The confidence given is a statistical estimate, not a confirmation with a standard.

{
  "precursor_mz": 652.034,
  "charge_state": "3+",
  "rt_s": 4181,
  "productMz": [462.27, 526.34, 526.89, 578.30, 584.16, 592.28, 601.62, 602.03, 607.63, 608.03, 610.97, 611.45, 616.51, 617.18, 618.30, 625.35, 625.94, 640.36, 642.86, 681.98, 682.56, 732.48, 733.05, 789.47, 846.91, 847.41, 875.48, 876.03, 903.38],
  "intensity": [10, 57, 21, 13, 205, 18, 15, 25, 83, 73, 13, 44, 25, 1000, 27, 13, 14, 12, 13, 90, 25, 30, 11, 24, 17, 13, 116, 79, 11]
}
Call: (tmtpro)-K(tmtpro)WGAPTITNDGVS [99%]
Mods: a TMTpro tag on the N-terminus and a TMTpro tag on K1 | Formula: C75[13C]14H142N18[15N]4O26 | Monoisotopic mass: 1953.0817 Da | Intensity explained: 63% | Bonds covered: 4 of 12 | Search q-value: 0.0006 | Cleavage: one end was not made by the enzyme
Matched peaks: b4(2+) at 526.34, b6-18(2+) at 616.51, b6-17(2+) or b12(3+) at 617.18, b7(2+) at 681.98, b8(2+) at 732.48, b11(2+) at 875.48

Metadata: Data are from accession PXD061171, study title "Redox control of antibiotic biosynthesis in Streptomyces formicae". Species: Streptomyces formicae. Experimental condition: material: whole-cell biomass; medium: SFM agar; time: 5 days growth. Proteolysis: trypsin. Spectra were acquired by CID fragmentation; the instrument was Orbitrap Eclipse. Fragments were measured at unit resolution, so match them within 0.5 m/z.